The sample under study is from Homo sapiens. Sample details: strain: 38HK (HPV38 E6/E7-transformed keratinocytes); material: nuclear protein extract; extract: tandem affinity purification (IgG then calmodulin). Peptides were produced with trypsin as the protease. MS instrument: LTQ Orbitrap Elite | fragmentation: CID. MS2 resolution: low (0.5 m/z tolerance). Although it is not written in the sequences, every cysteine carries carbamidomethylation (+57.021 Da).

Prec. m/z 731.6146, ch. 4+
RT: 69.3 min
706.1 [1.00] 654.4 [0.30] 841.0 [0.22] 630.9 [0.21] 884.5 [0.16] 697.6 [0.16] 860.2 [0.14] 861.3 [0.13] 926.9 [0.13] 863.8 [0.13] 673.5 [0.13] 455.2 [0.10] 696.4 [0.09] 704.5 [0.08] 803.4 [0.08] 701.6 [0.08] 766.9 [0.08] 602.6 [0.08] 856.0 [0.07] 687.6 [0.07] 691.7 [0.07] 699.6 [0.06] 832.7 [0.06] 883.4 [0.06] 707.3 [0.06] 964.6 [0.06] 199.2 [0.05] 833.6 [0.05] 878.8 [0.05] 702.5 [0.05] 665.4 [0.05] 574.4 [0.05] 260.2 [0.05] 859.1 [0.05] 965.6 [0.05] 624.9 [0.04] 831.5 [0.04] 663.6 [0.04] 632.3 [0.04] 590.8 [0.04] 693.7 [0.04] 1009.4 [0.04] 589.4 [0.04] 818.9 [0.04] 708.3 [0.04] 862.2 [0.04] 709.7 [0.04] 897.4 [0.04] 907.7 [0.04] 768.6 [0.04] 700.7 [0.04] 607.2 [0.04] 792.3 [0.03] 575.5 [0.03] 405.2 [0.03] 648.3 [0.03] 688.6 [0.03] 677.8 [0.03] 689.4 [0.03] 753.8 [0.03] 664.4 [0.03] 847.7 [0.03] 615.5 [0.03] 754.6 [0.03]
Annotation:
y3 405.2
y5 665.4
y8 964.6
y12(2+) 630.9
b14(2+) 704.5
b21(3+) 654.4
Proposed peptide: AEHHGLAGHLAEALAGQGPAAGLEM(ox)LEEK - 90%
Formula: C125H199N37O42S; Precursor error: -0.0 ppm; Share of listed intensity explained: 14%; Backbone bonds with an ion: 5 of 28; From protein: Kinesin light chain 3 (KLC3, Q6P597); Protein positions: 39-67; Residues the ladder does not order: A1-L14, A15-Q17, G18-A21, G22-E24, M25-L26, E27-K29